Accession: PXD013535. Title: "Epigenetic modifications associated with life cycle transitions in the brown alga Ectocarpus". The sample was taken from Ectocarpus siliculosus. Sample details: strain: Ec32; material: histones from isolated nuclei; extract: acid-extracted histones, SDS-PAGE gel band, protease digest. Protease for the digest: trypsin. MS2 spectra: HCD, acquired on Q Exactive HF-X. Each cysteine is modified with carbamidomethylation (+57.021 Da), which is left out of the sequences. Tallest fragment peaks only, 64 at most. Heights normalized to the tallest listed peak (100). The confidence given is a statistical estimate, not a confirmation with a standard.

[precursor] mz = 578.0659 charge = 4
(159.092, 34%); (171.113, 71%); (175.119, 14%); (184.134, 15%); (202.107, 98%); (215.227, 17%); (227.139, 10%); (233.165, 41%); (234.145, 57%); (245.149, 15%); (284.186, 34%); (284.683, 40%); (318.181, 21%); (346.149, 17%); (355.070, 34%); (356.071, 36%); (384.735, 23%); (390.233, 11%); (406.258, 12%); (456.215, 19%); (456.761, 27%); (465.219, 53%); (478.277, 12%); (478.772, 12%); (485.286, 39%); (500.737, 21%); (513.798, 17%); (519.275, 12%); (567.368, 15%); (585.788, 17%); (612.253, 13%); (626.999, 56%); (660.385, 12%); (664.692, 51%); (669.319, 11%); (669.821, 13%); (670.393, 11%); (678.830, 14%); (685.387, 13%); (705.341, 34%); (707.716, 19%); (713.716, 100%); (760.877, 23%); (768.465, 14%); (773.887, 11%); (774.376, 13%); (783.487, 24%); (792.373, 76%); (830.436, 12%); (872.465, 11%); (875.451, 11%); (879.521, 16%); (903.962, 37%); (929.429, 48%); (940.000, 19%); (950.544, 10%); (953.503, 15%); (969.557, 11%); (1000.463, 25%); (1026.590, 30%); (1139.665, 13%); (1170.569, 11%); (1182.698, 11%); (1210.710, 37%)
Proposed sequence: AVFIGRPVLWGLAHSGEEGVSK
Conf.: 99%
Modifications: none
Formula: C106H165N29O29
Bond coverage: 12 of 21
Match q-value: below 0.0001
Organism: Ectocarpus siliculosus
Neutral mass: 2308.234 Da
Fragment matches: 159.092: W immonium | 171.113: b2 | 234.145: y2 | 318.181: b3 | 390.233: y4 | 456.215: y9-H2O++ | 465.219: y9++ | 500.737: y10++ | 519.275: y5 | 585.788: y12++ | 626.999: y18+++ | 664.692: y19+++ | 669.821: y13-H2O++ | 678.830: y13++ | 705.341: y7 | 713.716: y20+++ | 792.373: y8 | 929.429: y9 | 940.000: y18++ | 1000.463: y10 | 1139.665: b10 | 1170.569: y12